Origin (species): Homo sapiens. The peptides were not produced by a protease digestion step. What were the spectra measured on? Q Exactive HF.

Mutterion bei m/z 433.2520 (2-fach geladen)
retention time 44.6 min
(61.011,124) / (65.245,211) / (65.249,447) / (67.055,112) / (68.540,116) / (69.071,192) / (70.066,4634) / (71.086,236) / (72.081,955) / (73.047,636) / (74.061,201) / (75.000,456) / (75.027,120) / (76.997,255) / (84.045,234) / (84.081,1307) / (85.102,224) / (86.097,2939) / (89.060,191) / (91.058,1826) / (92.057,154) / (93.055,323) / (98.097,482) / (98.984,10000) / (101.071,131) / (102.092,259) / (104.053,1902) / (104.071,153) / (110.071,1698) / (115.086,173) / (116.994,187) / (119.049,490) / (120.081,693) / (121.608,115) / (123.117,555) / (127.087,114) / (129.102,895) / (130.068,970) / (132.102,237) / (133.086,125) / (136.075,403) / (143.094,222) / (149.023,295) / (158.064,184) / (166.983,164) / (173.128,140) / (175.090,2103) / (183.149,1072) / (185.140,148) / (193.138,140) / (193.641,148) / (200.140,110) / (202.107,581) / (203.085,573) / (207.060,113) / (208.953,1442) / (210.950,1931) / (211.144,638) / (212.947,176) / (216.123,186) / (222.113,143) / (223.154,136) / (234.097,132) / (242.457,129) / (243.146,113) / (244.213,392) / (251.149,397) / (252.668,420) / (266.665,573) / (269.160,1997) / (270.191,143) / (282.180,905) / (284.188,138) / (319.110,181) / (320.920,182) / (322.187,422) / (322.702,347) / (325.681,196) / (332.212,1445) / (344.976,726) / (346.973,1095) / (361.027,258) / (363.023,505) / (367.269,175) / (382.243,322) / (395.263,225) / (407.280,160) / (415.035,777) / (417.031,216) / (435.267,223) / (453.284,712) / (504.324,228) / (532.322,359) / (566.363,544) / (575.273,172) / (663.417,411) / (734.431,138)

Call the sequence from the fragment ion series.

Precursor m/z 433.2520 at 2+ works out to 864.489 Da neutral mass.

The y-ion series, read from the C-terminus, with a start of 19.018 (water plus a proton):
y1 132.102: +113.084 = L/I
y2 269.160: +137.058 = H
y3 382.243: +113.083 = L/I
y4 453.284: +71.041 = A
y5 566.363: +113.079 = L/I
y6 663.417: +97.054 = P
MH+ minus the last y ion: 202.08 = tentatively A + M, or C + V, or T + T, order unknown

Result: <gap 202.08>PLALHL, incomplete where a mass is shown. Leu and Ile weigh the same, so both are written L.

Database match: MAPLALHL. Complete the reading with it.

202.08 Da is MA, whose residues add up to 202.078.
Total: 864.489 Da calculated, 864.489 Da from the precursor.

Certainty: very strong
Ion assignments: y1 132.102; y2 269.160; y3 382.243; y4 453.284; y5 566.363; y6 663.417; y6 2+ 332.212; b2 203.085; y2-H2O 251.149; y4-H2O 435.267; a2 175.090; internal APL 282.180; internal ALH 322.187; internal PLAL 395.263; internal PLALH 532.322; imm P 70.066; imm L/I 86.097; imm M 104.053; imm H 110.071